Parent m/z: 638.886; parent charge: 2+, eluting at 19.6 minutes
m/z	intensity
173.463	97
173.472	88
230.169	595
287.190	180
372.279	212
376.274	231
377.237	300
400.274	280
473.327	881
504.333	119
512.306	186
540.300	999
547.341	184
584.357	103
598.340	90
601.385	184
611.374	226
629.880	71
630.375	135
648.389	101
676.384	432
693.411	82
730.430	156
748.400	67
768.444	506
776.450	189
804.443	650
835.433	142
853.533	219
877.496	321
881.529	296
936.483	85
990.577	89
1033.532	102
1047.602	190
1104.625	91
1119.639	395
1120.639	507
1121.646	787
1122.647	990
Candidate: [TMT6plex]-GIFEQPK[TMT6plex]
Chance of being right: 99%
Next best: nothing close
Modified residues: a TMT 6/10/11-plex tag on the N-terminus and a TMT 6/10/11-plex tag on K7
Calculated monoisotopic mass: 1275.7593 Da
Share of listed intensity explained: 43%
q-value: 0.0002
Protein: Histone H1 (CTHT_0017090, G0S2F9)
Residues: 102-108
Protein's organism: Chaetomium thermophilum
Precursor neutral mass: 1275.757 Da
Order taken from the database: none
Identified fragments: 230.169 is tag ion | 287.190 is b1 | 372.279 is a2 | 376.274 is y1 | 400.274 is b2 | 473.327 is y2 | 547.341 is b3 | 584.357 is y3-NH3 | 601.385 is y3 | 629.880 is p-H2O 2+ | 630.375 is p-NH3 2+ | 648.389 is a4 | 676.384 is b4 | 730.430 is y4 | 776.450 is a5 | 804.443 is b5 | 877.496 is y5 | 990.577 is y6

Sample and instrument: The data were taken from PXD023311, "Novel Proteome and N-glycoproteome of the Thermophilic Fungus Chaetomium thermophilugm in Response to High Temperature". Sample origin: Thermochaetoides thermophila. The sample: strain: CGMCC 3.17990; material: mycelium; medium: CCM medium; time: 3 days growth; temperature: 30, 50 and 55 °C mixed in one TMT set; fraction: 9. Proteins were proteolysed with trypsin. Note that the data were acquired on Q Exactive Plus with HCD fragmentation.